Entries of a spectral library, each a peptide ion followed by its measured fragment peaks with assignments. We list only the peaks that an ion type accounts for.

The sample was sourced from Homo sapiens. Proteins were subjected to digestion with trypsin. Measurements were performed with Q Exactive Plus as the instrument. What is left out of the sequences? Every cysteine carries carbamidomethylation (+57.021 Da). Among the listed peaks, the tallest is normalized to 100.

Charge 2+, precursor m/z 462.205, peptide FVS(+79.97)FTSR
120.081 100 immonium F
158.092 3 y_1-NH3
175.118 11 y_1
219.148 47 a_2
245.124 3 y_2-NH3
247.143 7 b_2
262.150 4 y_2
290.147 5 y_5-H3PO4++
316.163 5 b_3-H3PO4
339.680 9 y_6-H3PO4++
363.198 13 y_3
510.267 15 y_4
579.286 91 y_5-H3PO4
678.354 38 y_6-H3PO4
Confidence: 99%

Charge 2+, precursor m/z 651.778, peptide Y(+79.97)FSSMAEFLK
120.081 46 immonium F
130.085 8 y_1-NH3
147.112 14 y_1
201.087 6 internal AE
203.085 1 internal MA
207.112 2 internal FS-CO
216.041 100 a_1
235.107 2 internal FS
260.196 11 y_2
288.100 2 internal SSM-H2O
306.111 2 internal SSM
332.126 6 internal MAE
348.154 10 internal AEF
363.109 88 a_2
391.103 21 b_2
407.264 21 y_3
460.126 5 b_3-H2O
478.136 7 b_3
536.306 9 y_4
607.342 18 y_5
738.379 12 y_6
825.417 24 y_7
912.447 54 y_8
Confidence: 99%

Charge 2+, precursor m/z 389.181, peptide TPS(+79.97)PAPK
129.102 39 y_1-H2O
130.085 12 y_1-NH3
147.113 22 y_1
169.097 1 internal PA
171.113 13 a_2
181.097 7 b_2-H2O
199.107 36 b_2
226.155 24 y_2-H2O
241.142 2 y_5-H3PO4++
244.165 86 y_2
265.058 16 internal PS(+79.97)
268.128 5 b_3-H3PO4
289.668 8 y_6-H3PO4++
315.202 8 y_3
338.656 100 y_6++
348.094 2 b_3-H2O
365.182 2 b_4-H3PO4
412.255 37 y_4
433.147 25 internal PS(+79.97)PA
436.219 5 b_5-H3PO4
481.277 23 y_5-H3PO4
506.199 10 a_5
534.193 10 b_5
578.330 29 y_6-H3PO4
579.251 7 y_5
Confidence: 99%

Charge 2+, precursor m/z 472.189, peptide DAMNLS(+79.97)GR
159.076 54 a_2
175.117 24 y_1
187.071 31 b_2
232.140 15 y_2
246.090 8 internal MN
301.161 19 y_3-H3PO4
318.111 3 b_3
399.136 6 y_3
414.246 39 y_4-H3PO4
528.288 100 y_5-H3PO4
609.237 3 y_5-NH3
626.261 11 y_5
659.327 70 y_6-H3PO4
Confidence: 99%